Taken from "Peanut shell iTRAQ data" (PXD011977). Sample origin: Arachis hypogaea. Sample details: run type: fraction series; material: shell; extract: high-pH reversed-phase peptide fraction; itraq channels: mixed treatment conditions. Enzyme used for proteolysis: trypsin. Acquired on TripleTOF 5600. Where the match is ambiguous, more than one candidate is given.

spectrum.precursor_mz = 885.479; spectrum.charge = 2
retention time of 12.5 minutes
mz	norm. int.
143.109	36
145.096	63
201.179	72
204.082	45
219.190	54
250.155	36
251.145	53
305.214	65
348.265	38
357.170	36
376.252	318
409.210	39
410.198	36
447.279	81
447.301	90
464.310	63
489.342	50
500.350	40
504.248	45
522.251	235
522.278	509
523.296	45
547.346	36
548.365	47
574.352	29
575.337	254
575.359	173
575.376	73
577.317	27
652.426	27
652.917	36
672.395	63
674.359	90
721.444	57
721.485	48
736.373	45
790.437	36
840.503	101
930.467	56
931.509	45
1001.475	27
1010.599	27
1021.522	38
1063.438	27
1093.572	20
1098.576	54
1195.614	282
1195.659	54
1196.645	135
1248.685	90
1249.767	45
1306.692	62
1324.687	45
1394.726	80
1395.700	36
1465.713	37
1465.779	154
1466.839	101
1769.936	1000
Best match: (+304.21)-AAQPPAPPVDPYSR 0.99
Monoisotopic mass: 1768.9415 Da | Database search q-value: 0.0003 | Stretches of unproven order: P5-A6, V9-D10, P11-R14
Ion assignments: 305.214 is tag ion, 376.252 is b1, 409.210 is internal-PPVD, 447.279 is b2, 504.248 is y4-H2O, 547.346 is a3, 575.337 is b3, 672.395 is b4, 736.373 is y6, 840.503 is b6, 930.467 is y8, 1098.576 is y10, 1195.614 is y11, 1248.685 is b10, 1394.726 is y13